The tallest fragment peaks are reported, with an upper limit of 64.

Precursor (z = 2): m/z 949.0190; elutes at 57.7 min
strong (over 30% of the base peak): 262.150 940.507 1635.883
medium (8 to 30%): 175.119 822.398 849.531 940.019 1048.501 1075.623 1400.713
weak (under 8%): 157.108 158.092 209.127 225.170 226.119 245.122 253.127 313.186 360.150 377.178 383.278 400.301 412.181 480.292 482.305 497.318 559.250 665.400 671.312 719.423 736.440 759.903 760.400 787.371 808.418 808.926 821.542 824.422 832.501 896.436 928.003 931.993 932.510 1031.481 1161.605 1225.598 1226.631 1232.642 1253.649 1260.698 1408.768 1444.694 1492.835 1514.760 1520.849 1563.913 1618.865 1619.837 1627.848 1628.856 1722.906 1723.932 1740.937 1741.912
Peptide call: RILNPAAIPEGQFIDSR
Assignment confidence: confident
Modified residues: none
Error: +0.9 ppm
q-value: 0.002
Observed mass: 1896.023 Da
Matched peaks: 157.108 is y_1-H2O, 158.092 is y_1-NH3, 175.119 is y_1, 245.122 is y_2-NH3, 262.150 is y_2, 360.150 is y_3-NH3, 377.178 is y_3, 383.278 is b_3, 412.181 is internal PEGQ, 480.292 is b_4-NH3, 497.318 is b_4, 559.250 is internal PEGQF, 665.400 is b_6, 719.423 is b_7-NH3, 736.440 is b_7, 822.398 is y_7, 832.501 is b_8-NH3, 849.531 is b_8, 940.019 is prec-H2O++, 940.507 is prec-NH3++, 1031.481 is y_9-NH3, 1048.501 is y_9, 1075.623 is b_10, 1161.605 is y_10, 1232.642 is y_11, 1260.698 is b_12, 1400.713 is y_13, 1514.760 is y_14, 1520.849 is b_14, 1618.865 is b_15-NH3, 1627.848 is y_15, 1628.856 is y_15 13C, 1635.883 is b_15, 1722.906 is b_16, 1723.932 is y_16-NH3, 1740.937 is y_16

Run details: Sample: Rattus norvegicus. Study of how hyperglycemia affects heart sensitivity to ischemia-reperfusion. Isolated rat hearts were perfused ex vivo with normoglycemic or hyperglycemic Krebs-Henseleit buffer and submitted to ischemia-reperfusion, and cardiac mitochondria were analysed by label-free shotgun proteomics. Mitochondria isolated from perfused hearts; proteins briefly run into SDS-PAGE, single band excised, trypsin digested; label-free LC-MS/MS on Q Exactive HF. Proteolytic enzyme: trypsin. Acquisition was done on Q Exactive HF.